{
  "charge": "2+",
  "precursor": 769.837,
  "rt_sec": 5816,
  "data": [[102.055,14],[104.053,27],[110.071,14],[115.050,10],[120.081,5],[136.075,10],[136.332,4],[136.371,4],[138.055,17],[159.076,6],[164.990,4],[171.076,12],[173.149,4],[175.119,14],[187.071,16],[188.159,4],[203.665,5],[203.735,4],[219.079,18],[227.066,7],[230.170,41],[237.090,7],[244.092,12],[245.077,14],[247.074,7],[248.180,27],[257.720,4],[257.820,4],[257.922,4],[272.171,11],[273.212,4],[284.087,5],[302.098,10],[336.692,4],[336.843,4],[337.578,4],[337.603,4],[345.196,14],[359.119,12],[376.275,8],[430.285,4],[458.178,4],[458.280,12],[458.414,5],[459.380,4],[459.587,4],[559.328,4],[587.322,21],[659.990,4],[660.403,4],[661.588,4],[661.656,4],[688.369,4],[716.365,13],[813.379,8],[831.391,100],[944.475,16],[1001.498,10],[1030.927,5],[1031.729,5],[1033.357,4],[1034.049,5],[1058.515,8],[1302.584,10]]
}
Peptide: [+229.1629]-DLEEDLGGEDMS, probability 0.99
Mods: a TMT 6/10/11-plex tag on the N-terminus | Molecular formula: C59[13C]4H100N13[15N]O28S | Bonds covered: 9 of 11 | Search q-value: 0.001 | Observed mass: 1537.659 Da | Residues the ladder does not order: E9-D10, M11-S12
Peaks accounted for:
- b_5, 831.391
- cleaved tag, 230.170
- imm M, 104.053
- b_3, 587.322
- y_2-H2O, 219.079
- b_6, 944.475
- GE internal, 187.071
- b_1, 345.196
- ED internal, 245.077
- imm E, 102.055
- b_4, 716.365
- GGED internal, 359.119
- GGE internal, 244.092
- b_2, 458.280
- b_7, 1001.498
- b_10, 1302.584
- GG internal, 115.050
- GED internal, 302.098
- b_8, 1058.515
- b_5-H2O, 813.379
- y_2, 237.090
- DM internal, 247.074
- ED-H2O internal, 227.066
- GE-CO internal, 159.076
- GED-H2O internal, 284.087
- a_4, 688.369
- a_3, 559.328
- a_2, 430.285

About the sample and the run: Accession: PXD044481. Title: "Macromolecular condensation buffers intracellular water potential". Origin (species): Mus musculus. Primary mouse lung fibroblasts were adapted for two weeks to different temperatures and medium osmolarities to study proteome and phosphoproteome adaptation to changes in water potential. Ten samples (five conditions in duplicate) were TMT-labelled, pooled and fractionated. Experimental condition: material: primary lung fibroblasts; tmt channels: control, hypoosmotic, hyperosmotic, low temperature, high temperature (duplicates) mixed in one run. The proteins underwent trypsin digestion. Precursors were fragmented using HCD; instrument: Q Exactive.